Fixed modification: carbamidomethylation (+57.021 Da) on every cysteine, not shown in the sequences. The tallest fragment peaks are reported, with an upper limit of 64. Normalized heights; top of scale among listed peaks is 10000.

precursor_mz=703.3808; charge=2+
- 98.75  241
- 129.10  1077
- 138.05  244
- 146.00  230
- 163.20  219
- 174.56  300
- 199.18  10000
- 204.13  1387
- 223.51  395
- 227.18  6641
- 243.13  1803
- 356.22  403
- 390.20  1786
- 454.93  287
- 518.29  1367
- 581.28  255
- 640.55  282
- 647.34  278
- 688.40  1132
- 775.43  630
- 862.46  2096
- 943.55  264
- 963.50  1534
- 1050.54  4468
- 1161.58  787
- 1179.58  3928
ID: ILESTSSGLKGEGK
Est. probability: 99%
Molecular formula: C59H104N16O23; Monoisotopic mass: 1404.7460 Da; Precursor error: +0.7 ppm; Explained intensity: 93%; Backbone bonds with an ion: 9 of 13; Observed mass: 1404.747 Da
Fragment annotation: 199.18 (a2); 227.18 (b2); 1050.54 (y11); 1179.58 (y12); 862.46 (y9); 243.13 (internal LE); 390.20 (y4); 963.50 (y10); 204.13 (y2); 518.29 (y5); 688.40 (y7); 129.10 (y1-H2O); 1161.58 (y12-H2O); 775.43 (y8); 356.22 (b3)

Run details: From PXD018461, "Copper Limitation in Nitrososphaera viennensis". The sample was sourced from Nitrososphaera viennensis EN76. Sample details: strain: EN76; material: cells; treatment: copper limitation (TETA chelator); time: 13 days; extract: TRIzol protein extract. The proteins were cleaved with trypsin. The instrument was Q Exactive Plus. Charge deconvolution was applied to those fragments whose charge was readable.